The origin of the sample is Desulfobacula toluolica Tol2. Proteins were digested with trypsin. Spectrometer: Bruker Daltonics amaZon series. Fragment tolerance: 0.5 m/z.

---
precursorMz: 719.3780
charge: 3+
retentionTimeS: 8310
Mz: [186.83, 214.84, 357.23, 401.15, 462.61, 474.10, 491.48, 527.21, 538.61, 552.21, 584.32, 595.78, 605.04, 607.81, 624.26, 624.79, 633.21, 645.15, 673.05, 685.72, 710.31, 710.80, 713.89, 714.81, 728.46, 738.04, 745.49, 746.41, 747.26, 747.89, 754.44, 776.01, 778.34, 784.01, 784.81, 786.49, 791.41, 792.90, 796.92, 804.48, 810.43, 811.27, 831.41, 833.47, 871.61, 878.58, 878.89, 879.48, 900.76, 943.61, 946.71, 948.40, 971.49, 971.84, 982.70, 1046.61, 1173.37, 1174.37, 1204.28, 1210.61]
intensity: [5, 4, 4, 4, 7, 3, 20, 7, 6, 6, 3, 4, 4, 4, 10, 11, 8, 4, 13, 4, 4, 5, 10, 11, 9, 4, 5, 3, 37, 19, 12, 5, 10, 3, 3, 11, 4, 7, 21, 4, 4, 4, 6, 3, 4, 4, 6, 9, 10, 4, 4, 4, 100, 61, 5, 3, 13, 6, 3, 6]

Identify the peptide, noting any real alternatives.
TIGEYVFVGHAPMAVNIPLK
Confidence: 0.99
Close rivals: none in contention

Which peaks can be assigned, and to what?
357.23 -> y3, 401.15 -> b4, 527.21 -> y10++, 552.21 -> b10++, 584.32 -> y5, 595.78 -> y11++, 624.79 -> y12++, 728.46 -> b14-H2O++, 747.26 -> y14++, 754.44 -> y7, 778.34 -> b15-H2O++ or b15-NH3++, 796.92 -> y15++, 810.43 -> b7, 878.58 -> y16++, 900.76 -> b17++, 948.40 -> b9-H2O, 971.49 -> y18++, 982.70 -> y9

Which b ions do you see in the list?
b4, b7, b10 and b17.

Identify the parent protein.
Rhodanese-like protein (TOL2_C05230, K0NCU6), residues 63 to 82.

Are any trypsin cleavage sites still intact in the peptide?
No, none.

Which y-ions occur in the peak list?
y3, y5, y7, y9, y10, y11, y12, y14, y15, y16 and y18.